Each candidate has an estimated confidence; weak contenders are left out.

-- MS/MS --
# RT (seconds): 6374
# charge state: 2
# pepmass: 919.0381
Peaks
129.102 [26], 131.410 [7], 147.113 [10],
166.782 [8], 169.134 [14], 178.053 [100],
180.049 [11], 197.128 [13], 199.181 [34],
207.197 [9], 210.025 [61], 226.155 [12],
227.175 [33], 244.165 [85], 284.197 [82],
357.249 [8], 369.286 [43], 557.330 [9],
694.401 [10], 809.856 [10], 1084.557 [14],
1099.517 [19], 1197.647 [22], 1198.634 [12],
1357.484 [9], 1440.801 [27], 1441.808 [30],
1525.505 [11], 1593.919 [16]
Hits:
- LLGLPVVNHSIHAEIPK (very strong)
Share of listed intensity explained: 53%; Bonds covered: 7 of 16; Protein: Ribosomal protein L9 domain-containing protein (LtaPh_0802300, A0A640K9C0); Location: 164-180; Observed mass: 1836.062 Da; Order not fixed by the main ion series: P5-H12, A13-E14
Annotation:
y1 147.113
y2 244.165
y3 357.249
y5 557.330
y13 1440.801
b2 227.175
b3 284.197
b15 1593.919
y1-H2O 129.102
y2-H2O 226.155
a2 199.181
internal PV-CO 169.134
internal PV 197.128
y13 13C 1441.808

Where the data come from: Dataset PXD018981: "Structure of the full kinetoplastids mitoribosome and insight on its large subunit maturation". Species listed for the study: Leishmania tarentolae and Trypanosoma cruzi cruzi. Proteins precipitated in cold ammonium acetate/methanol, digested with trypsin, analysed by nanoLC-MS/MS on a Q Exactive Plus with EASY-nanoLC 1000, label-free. The sample was digested using trypsin.